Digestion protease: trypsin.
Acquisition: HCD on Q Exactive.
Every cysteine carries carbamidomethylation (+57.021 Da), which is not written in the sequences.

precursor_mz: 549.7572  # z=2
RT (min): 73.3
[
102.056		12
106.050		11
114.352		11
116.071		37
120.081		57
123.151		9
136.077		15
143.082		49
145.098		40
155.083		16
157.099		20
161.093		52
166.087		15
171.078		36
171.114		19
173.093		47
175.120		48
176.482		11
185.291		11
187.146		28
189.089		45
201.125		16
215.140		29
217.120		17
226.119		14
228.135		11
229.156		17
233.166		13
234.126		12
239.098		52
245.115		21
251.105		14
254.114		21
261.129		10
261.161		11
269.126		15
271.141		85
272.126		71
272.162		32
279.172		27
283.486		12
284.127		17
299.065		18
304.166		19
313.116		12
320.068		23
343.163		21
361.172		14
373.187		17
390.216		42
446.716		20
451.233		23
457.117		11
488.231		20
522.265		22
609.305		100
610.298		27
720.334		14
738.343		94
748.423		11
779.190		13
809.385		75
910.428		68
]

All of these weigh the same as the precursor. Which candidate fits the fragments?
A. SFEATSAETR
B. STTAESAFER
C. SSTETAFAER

Option B.

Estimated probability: 0.99
Interpreted peaks:
102.056 → immonium E
120.081 → immonium F
145.098 → internal-TA-CO
155.083 → internal-TA-H2O
161.093 → a_2
171.078 → b_2-H2O
173.093 → internal-TA
175.120 → y_1
189.089 → b_2
272.126 → b_3-H2O
304.166 → y_2
343.163 → b_4-H2O
361.172 → b_4
446.716 → y_8-H2O(2+)
451.233 → y_3
522.265 → y_4
609.305 → y_5
720.334 → y_6-H2O
738.343 → y_6
809.385 → y_7
910.428 → y_8